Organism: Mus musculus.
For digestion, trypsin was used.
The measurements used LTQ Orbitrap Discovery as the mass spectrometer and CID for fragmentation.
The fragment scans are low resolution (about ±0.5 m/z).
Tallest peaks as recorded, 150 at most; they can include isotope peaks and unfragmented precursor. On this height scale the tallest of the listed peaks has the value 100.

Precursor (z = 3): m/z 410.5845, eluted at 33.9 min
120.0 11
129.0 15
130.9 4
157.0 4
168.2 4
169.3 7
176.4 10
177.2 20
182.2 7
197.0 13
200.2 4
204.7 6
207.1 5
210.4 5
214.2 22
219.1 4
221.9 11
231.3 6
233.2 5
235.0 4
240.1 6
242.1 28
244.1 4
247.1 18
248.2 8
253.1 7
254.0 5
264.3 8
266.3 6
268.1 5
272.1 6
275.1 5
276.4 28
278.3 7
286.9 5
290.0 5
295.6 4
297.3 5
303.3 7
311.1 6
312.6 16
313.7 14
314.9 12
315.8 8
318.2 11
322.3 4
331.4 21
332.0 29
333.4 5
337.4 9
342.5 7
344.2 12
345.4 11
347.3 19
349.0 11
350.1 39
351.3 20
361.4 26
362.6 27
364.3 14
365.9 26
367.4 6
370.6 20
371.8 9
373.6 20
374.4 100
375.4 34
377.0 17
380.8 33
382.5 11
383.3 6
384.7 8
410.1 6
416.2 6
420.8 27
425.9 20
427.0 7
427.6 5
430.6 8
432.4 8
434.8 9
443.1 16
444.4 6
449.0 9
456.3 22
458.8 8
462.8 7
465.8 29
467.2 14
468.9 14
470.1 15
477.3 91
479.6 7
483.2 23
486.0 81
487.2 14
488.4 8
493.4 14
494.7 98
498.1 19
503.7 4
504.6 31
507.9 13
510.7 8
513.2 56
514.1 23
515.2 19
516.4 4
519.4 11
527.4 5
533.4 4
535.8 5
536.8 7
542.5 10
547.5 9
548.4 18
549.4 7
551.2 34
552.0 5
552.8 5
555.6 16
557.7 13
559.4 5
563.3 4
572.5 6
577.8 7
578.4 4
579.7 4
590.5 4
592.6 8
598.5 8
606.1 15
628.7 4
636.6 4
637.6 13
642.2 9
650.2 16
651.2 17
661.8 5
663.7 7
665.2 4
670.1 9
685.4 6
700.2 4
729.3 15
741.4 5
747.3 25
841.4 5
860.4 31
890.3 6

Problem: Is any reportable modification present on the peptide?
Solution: Yes, record carbamidomethylation on the N-terminus and oxidation on M7.

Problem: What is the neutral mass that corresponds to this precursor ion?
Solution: Using (m/z − 1.00728) × 3, the mass is 1228.732 Da.

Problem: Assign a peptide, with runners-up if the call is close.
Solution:
  [Carbamidomethyl]-ALKIPAM[Oxidation]TIAK (probable)

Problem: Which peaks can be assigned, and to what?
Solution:
y7 747.3
y7(2+) 374.4
y8 860.4
y9(2+) 494.7
y10(2+) 551.2
b1 129.0
b2 242.1
b4 483.2
b10(2+) or y10-18(2+) 542.5

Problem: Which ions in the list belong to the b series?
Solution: b1, b2 and b4.